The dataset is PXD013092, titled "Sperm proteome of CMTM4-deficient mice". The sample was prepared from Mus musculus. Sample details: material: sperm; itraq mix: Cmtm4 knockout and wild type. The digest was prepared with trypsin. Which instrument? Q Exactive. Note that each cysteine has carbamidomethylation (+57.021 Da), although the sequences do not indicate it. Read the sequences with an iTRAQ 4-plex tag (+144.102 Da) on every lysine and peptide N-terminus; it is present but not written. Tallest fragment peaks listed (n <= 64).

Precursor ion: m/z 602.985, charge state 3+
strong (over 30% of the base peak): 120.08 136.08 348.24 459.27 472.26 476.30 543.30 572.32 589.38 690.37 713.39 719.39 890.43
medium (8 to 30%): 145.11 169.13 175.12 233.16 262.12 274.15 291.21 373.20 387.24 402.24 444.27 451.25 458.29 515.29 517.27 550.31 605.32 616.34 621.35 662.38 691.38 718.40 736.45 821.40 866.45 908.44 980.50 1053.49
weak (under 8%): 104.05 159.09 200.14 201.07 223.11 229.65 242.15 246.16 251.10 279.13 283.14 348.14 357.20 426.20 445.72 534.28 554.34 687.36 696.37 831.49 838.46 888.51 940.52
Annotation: 104.05: immonium M, 120.08: immonium F, 136.08: immonium Y, 145.11: tag ion, 223.11: int SY-CO, 242.15: int LQ, 251.10: int SY, 291.21: y1+, 348.24: y2+, 373.20: b2+, 444.27: a3+, 458.29: y3-H2O+, 459.27: y3-NH3+, 472.26: b3+, 476.30: y3+, 543.30: b4+, 589.38: y4+, 662.38: a5+, 690.37: b5+, 736.45: y5+, 821.40: b6+, 890.43: b7-H2O+, 908.44: b7+, 1053.49: b8-H2O+
Peptide call: NNVAFMSYFLQGK [0.99]
PTMs: only the fixed ones; Calculated mass: 1805.9378 Da; Cleavages seen: 11 of 12; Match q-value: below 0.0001; Taxon: Mus musculus; Precursor neutral mass: 1805.933 Da; Stretches of unproven order: N1-N2